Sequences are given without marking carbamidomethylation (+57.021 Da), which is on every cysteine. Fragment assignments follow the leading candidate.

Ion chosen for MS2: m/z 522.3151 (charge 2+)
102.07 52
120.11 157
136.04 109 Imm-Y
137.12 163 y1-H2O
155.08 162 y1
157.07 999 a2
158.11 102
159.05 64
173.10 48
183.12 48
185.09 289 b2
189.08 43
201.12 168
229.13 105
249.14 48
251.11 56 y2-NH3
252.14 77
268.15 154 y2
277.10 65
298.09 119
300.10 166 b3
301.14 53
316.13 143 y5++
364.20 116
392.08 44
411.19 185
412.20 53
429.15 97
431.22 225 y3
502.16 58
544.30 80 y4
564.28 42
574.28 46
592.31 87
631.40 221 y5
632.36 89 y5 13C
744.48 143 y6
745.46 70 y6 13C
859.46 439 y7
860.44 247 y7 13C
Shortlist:
1. ALDLSLYLK[Label:13C(6)15N(2)] (prob. 99%)
Molecular formula: C43[13C]6H82N8[15N]2O14
Calculated mass: 1042.6154 Da
Protein: Endoplasmic reticulum aminopeptidase 1 (ERAP1, Q9NZ08)
Precursor neutral mass: 1042.616 Da

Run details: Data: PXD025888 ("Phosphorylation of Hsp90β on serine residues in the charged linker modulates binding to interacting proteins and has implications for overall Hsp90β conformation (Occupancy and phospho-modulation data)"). Biological source: Homo sapiens. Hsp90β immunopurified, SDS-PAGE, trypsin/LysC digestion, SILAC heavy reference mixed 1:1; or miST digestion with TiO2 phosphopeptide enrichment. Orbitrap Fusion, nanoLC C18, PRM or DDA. For these measurements the instrument was Orbitrap Fusion. Expect fragment mass errors of up to 0.5 m/z.